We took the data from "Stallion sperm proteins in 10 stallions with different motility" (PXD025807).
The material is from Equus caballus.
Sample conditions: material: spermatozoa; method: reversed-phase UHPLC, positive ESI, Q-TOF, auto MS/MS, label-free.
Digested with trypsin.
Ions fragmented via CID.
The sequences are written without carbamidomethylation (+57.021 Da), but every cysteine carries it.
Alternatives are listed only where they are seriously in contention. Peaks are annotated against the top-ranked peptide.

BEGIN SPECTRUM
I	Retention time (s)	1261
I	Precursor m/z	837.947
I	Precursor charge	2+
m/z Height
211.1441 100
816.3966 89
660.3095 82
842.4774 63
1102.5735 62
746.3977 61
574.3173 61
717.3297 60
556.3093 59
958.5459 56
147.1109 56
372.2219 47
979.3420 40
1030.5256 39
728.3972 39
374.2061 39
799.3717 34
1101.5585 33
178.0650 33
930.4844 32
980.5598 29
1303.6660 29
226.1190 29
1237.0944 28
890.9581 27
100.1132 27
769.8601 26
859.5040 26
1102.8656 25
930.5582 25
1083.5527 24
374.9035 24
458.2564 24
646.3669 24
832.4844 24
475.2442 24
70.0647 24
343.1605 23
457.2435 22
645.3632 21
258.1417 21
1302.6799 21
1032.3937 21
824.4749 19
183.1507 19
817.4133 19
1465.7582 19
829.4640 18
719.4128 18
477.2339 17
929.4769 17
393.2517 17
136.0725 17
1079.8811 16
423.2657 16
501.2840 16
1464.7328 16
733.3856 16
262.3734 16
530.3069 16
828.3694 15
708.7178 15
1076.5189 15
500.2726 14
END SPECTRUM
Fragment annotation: b2 = 211.1441, y7 = 816.3966, y5 = 660.3095, b7 = 746.3977, b5 = 574.3173, y6 = 717.3297, b5-H2O = 556.3093, b9 = 958.5459, y1 = 147.1109, y3 = 372.2219, y9 = 1030.5256, b7-H2O = 728.3972, b3 = 374.2061, y7-NH3 = 799.3717, y10 = 1101.5585, b12 = 1303.6660, internal QP = 226.1190, b8 = 859.5040, a9 = 930.5582, y10-H2O = 1083.5527, b4 = 475.2442, imm(P) = 70.0647, b4-H2O = 457.2435, b6 = 645.3632, y2-NH3 = 258.1417, a2 = 183.1507, y8 = 929.4769, imm(Y) = 136.0725, y13 = 1464.7328, y4 = 500.2726
Proposed sequence: PIYTVATIVGCQPQK, very strong, 99%
Mods: only the fixed ones
Chemical formula: C75H123N19O22S
Matched intensity: 59%
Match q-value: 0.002
Protein match: Actin like 9 (A0A3Q2HAZ2)
Order taken from the database: P1-I2, P13-Q14